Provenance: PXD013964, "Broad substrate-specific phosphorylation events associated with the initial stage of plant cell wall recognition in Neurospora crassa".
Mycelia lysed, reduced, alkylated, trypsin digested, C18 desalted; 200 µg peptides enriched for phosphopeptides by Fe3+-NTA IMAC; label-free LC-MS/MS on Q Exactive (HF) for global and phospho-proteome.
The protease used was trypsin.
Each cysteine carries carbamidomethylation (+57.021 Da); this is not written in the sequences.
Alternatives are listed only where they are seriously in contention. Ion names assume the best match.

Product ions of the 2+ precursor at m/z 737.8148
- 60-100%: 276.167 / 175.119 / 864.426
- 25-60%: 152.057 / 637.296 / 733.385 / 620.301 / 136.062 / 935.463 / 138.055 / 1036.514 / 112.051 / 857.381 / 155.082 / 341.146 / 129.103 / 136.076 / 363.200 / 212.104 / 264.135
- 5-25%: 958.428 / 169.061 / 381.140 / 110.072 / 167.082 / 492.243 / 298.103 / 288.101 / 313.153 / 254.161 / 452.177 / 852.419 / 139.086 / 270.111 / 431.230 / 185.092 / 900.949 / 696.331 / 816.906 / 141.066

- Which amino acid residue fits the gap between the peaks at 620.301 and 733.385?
  The interval measures 113.084 and matches leucine or isoleucine (L/I), residue mass 113.084.

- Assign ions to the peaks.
  175.119 (y1 +R), 363.200 (y3 +TS), 492.243 (y4 +E), 620.301 (y5 +Q), 733.385 (y6 +I), 864.426 (y7 +M), 935.463 (y8 +A), 1036.514 (y9 +T), 155.082 (b2-98), 212.104 (b3-98), 341.146 (b4-98)

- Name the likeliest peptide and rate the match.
  AT(+79.97)GETAMIQETSR
Estimated probability: 99%

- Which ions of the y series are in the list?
  y1, y3, y4, y5, y6, y7, y8 and y9.